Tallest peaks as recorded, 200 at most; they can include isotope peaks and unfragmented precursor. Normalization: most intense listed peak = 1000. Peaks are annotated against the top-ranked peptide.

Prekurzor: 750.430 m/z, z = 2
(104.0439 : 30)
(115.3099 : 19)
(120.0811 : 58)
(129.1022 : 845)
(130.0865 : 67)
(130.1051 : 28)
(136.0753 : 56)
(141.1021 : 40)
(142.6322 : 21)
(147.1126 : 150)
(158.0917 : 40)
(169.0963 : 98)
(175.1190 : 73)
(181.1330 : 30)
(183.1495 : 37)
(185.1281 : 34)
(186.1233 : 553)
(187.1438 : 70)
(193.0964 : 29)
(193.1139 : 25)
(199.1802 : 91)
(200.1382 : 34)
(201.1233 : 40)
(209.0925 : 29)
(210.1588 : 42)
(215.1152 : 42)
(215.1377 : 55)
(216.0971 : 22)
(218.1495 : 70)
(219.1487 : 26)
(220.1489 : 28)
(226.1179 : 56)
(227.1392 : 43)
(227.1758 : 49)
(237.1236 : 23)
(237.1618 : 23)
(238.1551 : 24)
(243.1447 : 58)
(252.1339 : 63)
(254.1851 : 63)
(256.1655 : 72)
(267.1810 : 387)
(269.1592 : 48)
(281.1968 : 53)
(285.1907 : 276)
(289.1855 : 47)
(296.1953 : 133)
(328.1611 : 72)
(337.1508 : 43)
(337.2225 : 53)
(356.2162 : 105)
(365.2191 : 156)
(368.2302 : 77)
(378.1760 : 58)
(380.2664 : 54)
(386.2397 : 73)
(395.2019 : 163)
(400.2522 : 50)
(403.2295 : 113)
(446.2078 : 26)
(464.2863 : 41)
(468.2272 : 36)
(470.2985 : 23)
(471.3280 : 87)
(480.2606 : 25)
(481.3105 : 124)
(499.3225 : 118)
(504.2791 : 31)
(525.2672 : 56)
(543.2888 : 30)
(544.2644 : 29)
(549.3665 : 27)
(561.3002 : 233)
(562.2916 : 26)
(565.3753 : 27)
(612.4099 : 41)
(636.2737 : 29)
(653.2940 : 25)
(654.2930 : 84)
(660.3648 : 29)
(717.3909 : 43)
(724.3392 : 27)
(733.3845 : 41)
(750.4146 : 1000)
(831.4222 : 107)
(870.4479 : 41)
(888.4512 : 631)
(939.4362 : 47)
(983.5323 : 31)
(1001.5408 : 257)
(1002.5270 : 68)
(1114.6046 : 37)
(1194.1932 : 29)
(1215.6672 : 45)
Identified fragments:
- y1 +K, 147.1126
- y2 +A, 218.1495
- y3 +A, 289.1855
- y4 +N, 403.2295
- y5 +T, 504.2791
- y6 +G, 561.3002
- y7 +V, 660.3648
- y8 +G, 717.3909
- y10 +GG, 831.4222
- y11 +G, 888.4512
- y12 +I, 1001.5408
- y13 +I, 1114.6046
- y14 +T, 1215.6672
- b2 +GK, 186.1233
- b3 +V, 285.1907
- b4 +T, 386.2397
- b5 +I, 499.3225
- b6 +I, 612.4099
- y1-H2O, 129.1022
- y1-NH3, 130.0865
- y2-H2O, 200.1382
- y2-NH3, 201.1233
- y6-H2O, 543.2888
- y6-NH3, 544.2644
- y11-H2O, 870.4479
- y12-H2O, 983.5323
- b2-NH3, 169.0963
- b3-H2O, 267.1810
- b4-H2O, 368.2302
- b5-H2O, 481.3105
- a5, 471.3280
- int TI-CO, 187.1438
- int II-CO, 199.1802
- int TI, 215.1377
- int TN, 216.0971
- int II, 227.1758
- y1-H2O M+1, 130.1051
Best match: GKVTIIGGGGVGTNAAK
Confidence in the match: very high
Modifications: none
Monoisotopic mass: 1498.8467 Da
Explained intensity: 58%
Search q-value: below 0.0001
Organism: Priestia megaterium
Measured neutral mass: 1498.845 Da
Order not fixed by the main ion series: G1-K2

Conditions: The biological material was derived from Priestia megaterium NBRC 15308 = ATCC 14581. Experimental condition: strain: NBRC 15308 (ATCC 14581). The digestion used trypsin. Recorded on Q Exactive.